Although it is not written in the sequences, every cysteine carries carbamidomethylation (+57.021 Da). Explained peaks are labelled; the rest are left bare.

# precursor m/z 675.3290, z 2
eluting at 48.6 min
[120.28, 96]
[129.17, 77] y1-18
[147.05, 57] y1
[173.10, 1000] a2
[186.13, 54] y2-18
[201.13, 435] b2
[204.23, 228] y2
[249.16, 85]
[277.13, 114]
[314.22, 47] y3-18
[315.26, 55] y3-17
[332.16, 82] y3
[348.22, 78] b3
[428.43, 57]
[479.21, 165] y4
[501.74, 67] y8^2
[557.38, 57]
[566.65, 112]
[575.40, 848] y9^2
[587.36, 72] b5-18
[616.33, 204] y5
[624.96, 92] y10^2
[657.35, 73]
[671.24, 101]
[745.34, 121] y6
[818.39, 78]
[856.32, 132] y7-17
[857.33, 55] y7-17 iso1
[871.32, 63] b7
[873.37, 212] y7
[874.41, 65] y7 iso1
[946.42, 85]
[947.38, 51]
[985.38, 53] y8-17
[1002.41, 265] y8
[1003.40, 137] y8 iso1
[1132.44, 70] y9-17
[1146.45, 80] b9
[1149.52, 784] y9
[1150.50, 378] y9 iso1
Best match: TVFEQEHFQGK (99%)
Mods: none | Theoretical neutral mass: 1348.6412 Da | Error: +1.7 ppm | Share of listed intensity explained: 87% | Bonds covered: 10 of 10 | Observed mass: 1348.643 Da

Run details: Material from Danio rerio was analysed. Sample details: material: extracellular vesicles. The enzyme used for digestion was trypsin. The spectra come from LTQ Orbitrap, and fragmentation was by HCD. MS2 resolution: low (0.5 m/z tolerance).